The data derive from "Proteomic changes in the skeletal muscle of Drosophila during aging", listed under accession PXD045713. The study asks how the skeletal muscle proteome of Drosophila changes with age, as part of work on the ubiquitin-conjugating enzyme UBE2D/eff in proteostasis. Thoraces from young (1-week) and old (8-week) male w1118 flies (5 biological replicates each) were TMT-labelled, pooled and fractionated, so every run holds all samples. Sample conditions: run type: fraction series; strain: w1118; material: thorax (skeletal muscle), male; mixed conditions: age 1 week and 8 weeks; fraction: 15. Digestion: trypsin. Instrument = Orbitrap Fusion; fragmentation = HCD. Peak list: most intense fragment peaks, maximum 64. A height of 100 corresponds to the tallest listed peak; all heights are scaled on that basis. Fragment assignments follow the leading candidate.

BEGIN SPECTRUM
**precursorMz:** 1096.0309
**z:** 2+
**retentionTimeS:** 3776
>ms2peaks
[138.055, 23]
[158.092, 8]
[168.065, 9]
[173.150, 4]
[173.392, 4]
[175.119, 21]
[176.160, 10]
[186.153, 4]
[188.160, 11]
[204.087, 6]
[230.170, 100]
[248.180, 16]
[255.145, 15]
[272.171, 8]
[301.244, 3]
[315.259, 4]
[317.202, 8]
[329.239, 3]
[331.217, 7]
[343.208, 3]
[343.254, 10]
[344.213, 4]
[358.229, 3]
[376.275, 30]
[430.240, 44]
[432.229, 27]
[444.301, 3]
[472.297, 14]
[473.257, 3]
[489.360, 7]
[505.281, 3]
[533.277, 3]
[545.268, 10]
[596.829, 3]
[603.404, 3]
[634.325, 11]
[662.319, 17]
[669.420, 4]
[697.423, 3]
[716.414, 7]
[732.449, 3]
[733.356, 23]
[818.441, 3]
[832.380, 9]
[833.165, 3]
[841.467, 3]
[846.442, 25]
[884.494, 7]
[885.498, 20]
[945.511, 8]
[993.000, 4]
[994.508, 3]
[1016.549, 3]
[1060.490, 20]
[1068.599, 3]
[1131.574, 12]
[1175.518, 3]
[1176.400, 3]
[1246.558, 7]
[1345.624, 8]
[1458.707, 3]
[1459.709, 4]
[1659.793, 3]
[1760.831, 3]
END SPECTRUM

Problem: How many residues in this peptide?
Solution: Its length is 19 residues.

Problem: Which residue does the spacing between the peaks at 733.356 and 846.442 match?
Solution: They sit 113.086 apart, and that matches leucine or isoleucine (L/I) (residue mass 113.084).

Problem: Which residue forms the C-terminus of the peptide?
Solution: R (arginine).

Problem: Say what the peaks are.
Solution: 158.09 [y1-NH3] | 175.12 [y1] | 230.17 [whole tag] | 255.15 [y2-NH3] | 272.17 [y2] | 317.20 [b1] | 343.21 [y3] | 430.24 [y4] | 432.23 [b2] | 505.28 [a3] | 533.28 [b3] | 545.27 [y5] | 634.33 [a4] | 662.32 [b4] | 733.36 [b5] | 818.44 [a6] | 832.38 [y8] | 846.44 [b6] | 945.51 [b7] | 1016.55 [b8] | 1060.49 [y10] | 1131.57 [b9] | 1175.52 [y11] | 1246.56 [y12] | 1345.62 [y13] | 1458.71 [y14] | 1459.71 [y14+i]

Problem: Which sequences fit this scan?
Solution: [+229.1629]-SDTEALVADVETGEDSAPR
P(correct): 99%

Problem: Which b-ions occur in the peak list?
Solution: b1, b2, b3, b4, b5, b6, b7, b8 and b9.